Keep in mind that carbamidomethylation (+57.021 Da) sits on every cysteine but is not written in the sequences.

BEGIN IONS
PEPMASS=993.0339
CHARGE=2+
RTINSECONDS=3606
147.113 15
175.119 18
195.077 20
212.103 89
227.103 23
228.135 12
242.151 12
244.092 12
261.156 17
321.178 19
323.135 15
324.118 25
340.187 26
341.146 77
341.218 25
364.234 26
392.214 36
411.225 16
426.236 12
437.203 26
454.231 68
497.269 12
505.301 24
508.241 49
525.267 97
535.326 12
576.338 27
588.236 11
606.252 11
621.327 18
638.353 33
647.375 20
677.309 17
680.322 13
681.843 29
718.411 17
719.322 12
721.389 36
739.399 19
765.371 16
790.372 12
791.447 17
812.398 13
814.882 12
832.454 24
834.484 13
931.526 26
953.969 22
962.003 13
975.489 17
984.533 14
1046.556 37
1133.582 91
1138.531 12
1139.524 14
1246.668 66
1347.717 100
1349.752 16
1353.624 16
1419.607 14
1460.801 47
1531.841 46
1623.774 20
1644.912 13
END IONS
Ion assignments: 1347.717 is y14, 525.267 is b5, 1133.582 is y12, 212.103 is b2, 341.146 is b3, 454.231 is b4, 1246.668 is y13, 508.241 is b5-NH3, 1460.801 is y15, 1531.841 is y16, 1046.556 is y11, 392.214 is y4, 721.389 is b7-H2O, 638.353 is b6, 576.338 is y6, 437.203 is b4-NH3, 931.526 is y10, 340.187 is internal-PEL, 324.118 is b3-NH3, 832.454 is y9, 505.301 is y5, 227.103 is internal-PE, 647.375 is y7, 195.077 is b2-NH3, 739.399 is b7, 321.178 is y3, 621.327 is b6-NH3, 718.411 is y8, 411.225 is internal-PELA, 323.135 is b3-H2O, 147.113 is y1, 1644.912 is y17, 497.269 is a5, 426.236 is a4
Sequence: NPELALTLSDVNAAAIASSK - 0.99
Elemental formula: C85H145N23O31 | From protein: Ribosomal RNA small subunit methyltransferase C (rsmC, Q7MZN0) | Residues: 218-237 | Species: Photorhabdus laumondii | Observed mass: 1984.053 Da | Order not fixed by the main ion series: N1-P2

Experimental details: Source organism: Photorhabdus laumondii. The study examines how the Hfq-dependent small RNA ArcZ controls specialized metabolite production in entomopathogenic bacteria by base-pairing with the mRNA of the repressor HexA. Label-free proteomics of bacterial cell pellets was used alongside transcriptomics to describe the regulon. The digest was prepared with trypsin. The instrument was Q Exactive.